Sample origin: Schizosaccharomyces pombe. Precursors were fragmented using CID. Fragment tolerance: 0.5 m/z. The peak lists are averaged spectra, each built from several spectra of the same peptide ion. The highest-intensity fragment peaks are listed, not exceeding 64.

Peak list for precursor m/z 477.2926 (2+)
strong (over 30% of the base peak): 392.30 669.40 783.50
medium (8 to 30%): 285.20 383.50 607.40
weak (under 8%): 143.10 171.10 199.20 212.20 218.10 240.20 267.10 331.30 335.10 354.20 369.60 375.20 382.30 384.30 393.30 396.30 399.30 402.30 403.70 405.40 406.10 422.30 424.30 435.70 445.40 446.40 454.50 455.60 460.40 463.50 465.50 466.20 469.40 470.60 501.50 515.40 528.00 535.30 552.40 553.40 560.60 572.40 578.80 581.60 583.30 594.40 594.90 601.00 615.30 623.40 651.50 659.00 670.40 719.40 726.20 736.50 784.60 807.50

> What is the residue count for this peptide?
10 residues in total.

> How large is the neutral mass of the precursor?
952.571 Da, calculated as (m/z − 1.00728) × 2.

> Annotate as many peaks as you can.
a2 = 143.10, b2 = 171.10, y2 = 218.10, b3 = 285.20, y3 = 331.30, y8++ = 392.30, y4 = 402.30, b6 = 552.40, b6 isotope = 553.40, y6 = 572.40, y7 = 669.40, y7 isotope = 670.40, b8 = 736.50, y8 = 783.50, y8 isotope = 784.60, b9 = 807.50

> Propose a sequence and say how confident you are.
GLNPGLAIAK, near certain, 99%

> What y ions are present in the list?
y2, y3, y4, y6, y7 and y8.

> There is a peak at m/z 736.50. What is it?
The ion b8 gives the peak at m/z 736.50; it corresponds to the first 8 residues (GLNPGLAI), charge 1+.

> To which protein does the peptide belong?
Succinate dehydrogenase [ubiquinone] iron-sulfur subunit, mitochondrial (sdh2, P21911), residues 258 to 267.

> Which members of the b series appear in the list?
b2, b3, b6, b8 and b9.